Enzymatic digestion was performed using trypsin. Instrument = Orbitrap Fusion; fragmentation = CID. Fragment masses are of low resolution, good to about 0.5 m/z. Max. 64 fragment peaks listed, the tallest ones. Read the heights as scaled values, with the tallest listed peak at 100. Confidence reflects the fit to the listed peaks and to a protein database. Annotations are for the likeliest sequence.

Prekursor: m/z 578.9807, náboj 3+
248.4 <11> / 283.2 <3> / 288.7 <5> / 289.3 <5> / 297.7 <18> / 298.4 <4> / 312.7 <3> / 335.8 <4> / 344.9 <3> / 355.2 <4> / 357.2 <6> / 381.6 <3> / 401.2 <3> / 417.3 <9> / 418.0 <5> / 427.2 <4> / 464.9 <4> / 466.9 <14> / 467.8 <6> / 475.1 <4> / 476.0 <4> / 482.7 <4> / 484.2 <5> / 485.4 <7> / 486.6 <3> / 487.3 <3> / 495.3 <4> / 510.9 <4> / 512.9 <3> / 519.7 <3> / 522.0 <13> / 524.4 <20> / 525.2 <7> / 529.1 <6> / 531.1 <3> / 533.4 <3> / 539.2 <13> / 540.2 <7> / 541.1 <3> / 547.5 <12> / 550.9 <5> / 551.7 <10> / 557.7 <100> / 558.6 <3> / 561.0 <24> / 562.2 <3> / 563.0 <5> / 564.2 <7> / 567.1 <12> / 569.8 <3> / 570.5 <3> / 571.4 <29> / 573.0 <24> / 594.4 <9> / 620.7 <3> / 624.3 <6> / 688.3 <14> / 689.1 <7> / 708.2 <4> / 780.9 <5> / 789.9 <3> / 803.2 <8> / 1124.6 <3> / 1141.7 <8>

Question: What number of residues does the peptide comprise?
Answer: Its length is 13 residues.

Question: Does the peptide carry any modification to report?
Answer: Yes, it carries a TMT 6/10/11-plex tag on K2 and oxidation on M11.

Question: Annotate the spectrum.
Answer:
  248.4 b2++
  297.7 b3++
  417.3 b6++
  466.9 b7++
  487.3 y8++
  495.3 b2
  524.4 b8++
  571.4 y10++
  573.0 precursor-H2O+++
  594.4 b3
  688.3 y5
  689.1 y5 13C
  780.9 b12++
  803.2 y6
  1141.7 y10

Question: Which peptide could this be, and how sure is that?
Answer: HK(+229.16)VPAAVDHTM(+15.99)QR
Match confidence: 99%